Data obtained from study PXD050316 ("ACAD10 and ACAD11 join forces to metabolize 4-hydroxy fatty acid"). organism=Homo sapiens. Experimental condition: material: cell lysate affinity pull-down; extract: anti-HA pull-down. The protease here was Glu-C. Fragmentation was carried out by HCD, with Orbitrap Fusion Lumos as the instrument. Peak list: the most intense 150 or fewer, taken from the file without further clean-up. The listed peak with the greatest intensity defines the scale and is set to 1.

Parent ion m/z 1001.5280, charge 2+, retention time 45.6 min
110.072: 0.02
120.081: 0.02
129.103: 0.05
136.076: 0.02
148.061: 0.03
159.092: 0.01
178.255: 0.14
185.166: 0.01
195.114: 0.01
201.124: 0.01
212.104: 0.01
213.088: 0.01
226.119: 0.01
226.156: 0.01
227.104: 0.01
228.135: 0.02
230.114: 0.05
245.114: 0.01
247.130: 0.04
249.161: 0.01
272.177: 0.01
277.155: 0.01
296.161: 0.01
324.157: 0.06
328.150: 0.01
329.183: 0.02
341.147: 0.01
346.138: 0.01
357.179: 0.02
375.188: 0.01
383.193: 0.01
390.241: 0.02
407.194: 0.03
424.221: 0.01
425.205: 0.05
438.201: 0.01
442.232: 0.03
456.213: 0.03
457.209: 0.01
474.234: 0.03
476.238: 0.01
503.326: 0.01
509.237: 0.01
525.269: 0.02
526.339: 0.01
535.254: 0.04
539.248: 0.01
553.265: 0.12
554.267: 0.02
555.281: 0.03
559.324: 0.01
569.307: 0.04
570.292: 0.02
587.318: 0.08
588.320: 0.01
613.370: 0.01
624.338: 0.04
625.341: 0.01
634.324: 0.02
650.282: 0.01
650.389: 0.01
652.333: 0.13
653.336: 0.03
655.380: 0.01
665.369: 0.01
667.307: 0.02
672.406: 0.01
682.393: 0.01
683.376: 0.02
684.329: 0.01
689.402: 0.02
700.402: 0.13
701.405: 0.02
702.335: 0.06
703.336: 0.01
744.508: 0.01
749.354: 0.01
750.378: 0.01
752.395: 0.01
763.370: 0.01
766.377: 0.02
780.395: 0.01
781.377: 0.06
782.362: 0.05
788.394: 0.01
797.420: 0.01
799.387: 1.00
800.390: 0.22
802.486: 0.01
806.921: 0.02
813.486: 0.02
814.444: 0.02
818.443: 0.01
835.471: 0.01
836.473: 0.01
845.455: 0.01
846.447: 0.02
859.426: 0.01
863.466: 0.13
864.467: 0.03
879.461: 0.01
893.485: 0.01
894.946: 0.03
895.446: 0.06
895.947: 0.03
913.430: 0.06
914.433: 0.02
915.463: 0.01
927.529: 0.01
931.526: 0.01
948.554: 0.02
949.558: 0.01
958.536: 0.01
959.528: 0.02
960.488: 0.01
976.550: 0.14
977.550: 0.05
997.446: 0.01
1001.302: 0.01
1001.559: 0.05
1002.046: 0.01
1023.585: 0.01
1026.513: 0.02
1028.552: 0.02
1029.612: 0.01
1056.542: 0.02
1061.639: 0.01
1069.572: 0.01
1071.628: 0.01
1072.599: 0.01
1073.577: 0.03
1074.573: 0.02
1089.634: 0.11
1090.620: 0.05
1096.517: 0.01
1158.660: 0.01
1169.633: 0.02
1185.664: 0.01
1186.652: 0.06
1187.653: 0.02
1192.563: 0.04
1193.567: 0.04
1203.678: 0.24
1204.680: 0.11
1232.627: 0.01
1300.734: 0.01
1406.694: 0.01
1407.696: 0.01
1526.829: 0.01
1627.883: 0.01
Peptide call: SSGNKLLYILNPPETQVE, 99%
Modifications: none
Precursor mass error: -0.2 ppm
Bond coverage: 13 of 17
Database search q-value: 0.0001
Protein's organism: Homo sapiens
Measured neutral mass: 2001.041 Da
Peak labels: {"136.076": "imm Y", "148.061": "y1", "195.114": "int(PP)", "212.104": "int(NP)", "227.104": "int(PE)", "228.135": "int(LN)", "230.114": "int(TQ)", "247.130": "y2", "249.161": "int(LY-28)", "277.155": "int(LY)", "324.157": "int(PPE)", "328.150": "int(PET)", "329.183": "int(TQV)", "346.138": "b4", "357.179": "y3-18", "375.188": "y3", "390.241": "int(LLY)", "425.205": "int(PPET)", "438.201": "int(NPPE)", "456.213": "int(PETQ)", "457.209": "b5-17", "474.234": "b5", "476.238": "y4", "503.326": "int(LLYI)", "553.265": "int(PPETQ)", "554.267": "int(PPETQ) 13C", "555.281": "int(PETQV)", "559.324": "a6", "569.307": "b6-18", "570.292": "b6-17", "587.318": "b6", "588.320": "b6 13C", "652.333": "int(PPETQV)", "653.336": "int(PPETQV) 13C", "672.406": "a7", "682.393": "b7-18", "683.376": "b7-17", "684.329": "y6-18", "700.402": "b7", "701.405": "b7 13C", "702.335": "y6", "703.336": "y6 13C", "781.377": "y7-18", "782.362": "y7-17", "799.387": "y7", "800.390": "y7 13C", "814.444": "b15^2+", "835.471": "a8", "836.473": "a8 13C", "845.455": "b8-18", "846.447": "b8-17", "863.466": "b8", "864.467": "b8 13C", "913.430": "y8", "914.433": "y8 13C", "948.554": "a9", "949.558": "a9 13C", "958.536": "b9-18", "959.528": "b9-17", "976.550": "b9", "977.550": "b9 13C", "1026.513": "y9", "1061.639": "a10", "1071.628": "b10-18", "1072.599": "b10-17", "1089.634": "b10", "1185.664": "b11-18", "1186.652": "b11-17", "1187.653": "b11-17 13C", "1203.678": "b11", "1204.680": "b11 13C", "1300.734": "b12", "1526.829": "b14", "1627.883": "b15"}